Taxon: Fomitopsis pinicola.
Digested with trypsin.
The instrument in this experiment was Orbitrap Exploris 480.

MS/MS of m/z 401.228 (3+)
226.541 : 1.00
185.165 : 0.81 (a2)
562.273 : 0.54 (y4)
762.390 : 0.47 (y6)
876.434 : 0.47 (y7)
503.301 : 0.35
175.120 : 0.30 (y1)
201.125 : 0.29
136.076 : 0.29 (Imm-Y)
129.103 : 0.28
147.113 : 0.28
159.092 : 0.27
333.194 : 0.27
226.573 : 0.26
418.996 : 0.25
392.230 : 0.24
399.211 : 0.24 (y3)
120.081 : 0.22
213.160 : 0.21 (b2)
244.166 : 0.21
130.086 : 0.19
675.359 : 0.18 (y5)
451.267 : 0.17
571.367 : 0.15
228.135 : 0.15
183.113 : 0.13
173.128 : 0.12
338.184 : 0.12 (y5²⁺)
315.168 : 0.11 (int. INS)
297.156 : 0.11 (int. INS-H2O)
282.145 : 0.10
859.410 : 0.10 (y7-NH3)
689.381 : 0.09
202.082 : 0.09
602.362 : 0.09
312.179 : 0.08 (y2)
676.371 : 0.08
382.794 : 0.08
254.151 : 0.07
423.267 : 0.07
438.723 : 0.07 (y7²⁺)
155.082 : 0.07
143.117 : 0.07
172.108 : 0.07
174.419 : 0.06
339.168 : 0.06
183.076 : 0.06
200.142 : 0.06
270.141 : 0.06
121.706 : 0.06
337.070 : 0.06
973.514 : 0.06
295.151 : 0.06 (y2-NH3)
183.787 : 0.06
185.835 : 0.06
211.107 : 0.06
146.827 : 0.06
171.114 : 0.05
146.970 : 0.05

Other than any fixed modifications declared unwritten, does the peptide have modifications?
Modifications to report: none.

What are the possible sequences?
IVINSLYSHR (99%)

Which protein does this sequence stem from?
HSP90-domain-containing protein (DAEQUDRAFT_735905, A0A165STG1, Daedalea quercina), residues 43 to 52; it is shared, with other genes numbering 1.

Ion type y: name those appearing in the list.
y1, y2, y3, y4, y5, y6 and y7.

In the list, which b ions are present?
b2.